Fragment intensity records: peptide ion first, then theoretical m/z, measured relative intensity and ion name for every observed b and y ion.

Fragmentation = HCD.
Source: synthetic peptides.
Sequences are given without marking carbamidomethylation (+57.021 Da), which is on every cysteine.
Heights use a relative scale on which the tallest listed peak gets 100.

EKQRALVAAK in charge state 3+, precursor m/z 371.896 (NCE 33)
147.113 100 y1
218.150 50 y2
289.187 36 y3
364.742 20 y7^2
388.255 24 y4
428.772 32 y8^2
726.426 7 b6

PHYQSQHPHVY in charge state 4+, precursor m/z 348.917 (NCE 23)
118.063 5 b2^2
182.081 43 y1
199.595 1 b3^2
235.119 81 b2
258.134 10 y4^2
263.624 6 b4^2
281.150 12 y2
289.808 1 y7^3
293.468 12 b7^3
307.140 2 b5^2
326.664 3 y5^2
371.169 2 b6^2
371.506 51 b9^3
386.849 12 y9^3
390.693 1 y6^2
398.182 6 b3
404.528 8 b10^3
418.208 5 y3
432.535 6 y10^3
434.209 34 y7^2
439.699 11 b7^2
488.225 2 b8^2
498.238 8 y8^2
515.261 28 y4
526.241 5 b4
556.755 100 b9^2
579.770 2 y9^2
613.273 2 b5
652.320 4 y5
741.331 5 b6
780.379 1 y6
878.390 12 b7

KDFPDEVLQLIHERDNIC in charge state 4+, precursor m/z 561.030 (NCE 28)
179.048 59 y1
244.129 4 b2
244.629 2 b4^2
292.133 12 y2
302.142 3 b5^2
366.664 4 b6^2
391.198 27 b3
470.910 5 y11^3
472.206 8 y7^2
488.250 3 b4
528.748 7 y8^2
585.289 14 y14^3
585.290 14 y9^2
603.277 25 b5
617.640 3 y15^3
649.320 36 y10^2
650.662 14 b16^3
688.357 13 b17^3
705.862 100 y11^2
718.383 5 b12^2
732.320 61 b6
755.396 25 y12^2
806.346 5 y6
819.917 9 y13^2
831.388 22 b7
877.431 4 y14^2
943.405 15 y7
975.489 6 b16^2
1056.489 7 y8
1169.573 4 y9

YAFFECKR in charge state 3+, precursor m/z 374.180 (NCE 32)
175.119 41 y1
232.126 7 y3^2
235.108 10 b2
296.647 2 y4^2
303.214 9 y2
370.181 49 y5^2
382.176 1 b3
443.716 22 y6^2
463.245 53 y3
479.234 6 y7^2
529.245 1 b4
592.287 94 y4
739.356 100 y5
886.424 6 y6

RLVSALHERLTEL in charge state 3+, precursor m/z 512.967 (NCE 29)
132.102 59 y1
389.240 19 b7^2
449.243 44 y7^2
475.276 28 y4
527.330 39 b5
631.377 8 y5
638.878 24 b11^2
640.414 46 b6
703.399 100 b12^2
760.420 35 y6
897.479 34 y7

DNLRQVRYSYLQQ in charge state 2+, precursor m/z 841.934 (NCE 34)
147.076 15 y1
230.077 15 b2
275.135 9 y2
343.161 2 b3
388.219 2 y3
441.749 8 b7^2
499.262 8 b4
523.281 2 b8^2
551.282 1 y4
566.797 5 b9^2
627.321 3 b5
648.328 6 b10^2
670.857 4 y10^2
704.870 8 b11^2
726.389 4 b6
727.399 7 y11^2
768.900 26 b12^2
784.421 100 y12^2
801.378 1 y6
882.490 3 b7
957.479 4 y7
1056.547 5 y8
1184.606 9 y9
1408.733 1 b11

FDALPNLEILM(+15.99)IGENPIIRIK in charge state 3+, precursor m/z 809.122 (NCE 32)
147.113 1 y1
260.197 1 y2
263.103 79 b2
334.140 100 b3
370.263 1 y6^2
416.298 9 y3
427.285 1 y7^2
447.224 4 b4
520.317 1 y9^2
529.382 3 y4
576.859 1 y10^2
642.466 1 y5
650.376 2 y11^2
706.918 3 y12^2
739.519 13 y6
763.460 5 y13^2
827.982 4 y14^2
853.562 7 y7
884.524 4 y15^2
941.545 5 y16^2
982.604 4 y8
990.072 59 y17^2
1039.626 20 y9
1046.614 3 y18^2
1082.132 3 y19^2
1139.646 1 y20^2
1140.127 1 b20^2
1152.710 8 y10
1299.745 5 y11
1412.829 6 y12
1525.913 3 y13
1654.956 1 y14

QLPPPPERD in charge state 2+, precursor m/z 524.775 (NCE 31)
242.150 7 b2
258.624 1 y4^2
290.146 1 y2
307.151 14 y5^2
339.203 3 b3
355.677 32 y6^2
404.203 100 y7^2
516.241 4 y4
613.294 23 y5
710.347 21 y6
807.400 53 y7
920.484 1 y8

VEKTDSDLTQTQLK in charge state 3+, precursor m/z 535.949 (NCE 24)
147.113 12 y1
229.118 22 b2
245.155 1 y4^2
260.197 10 y2
287.148 1 b5^2
309.184 9 y5^2
330.664 1 b6^2
357.213 3 b3
359.708 43 y6^2
388.177 32 b7^2
388.255 8 y3
416.250 10 y7^2
444.719 28 b8^2
458.261 2 b4
473.764 1 y8^2
489.303 60 y4
495.243 28 b9^2
517.280 1 y9^2
559.272 5 b10^2
573.288 5 b5
609.796 4 b11^2
617.362 88 y5
625.317 1 y11^2
660.320 16 b6
673.825 3 b12^2
689.365 24 y12^2
718.409 100 y6
730.367 3 b13^2
753.886 20 y13^2
775.347 72 b7
831.493 8 y7
888.431 27 b8
946.520 1 y8
989.479 5 b9
1033.552 1 y9
1117.537 1 b10
1249.627 1 y11
1346.643 1 b12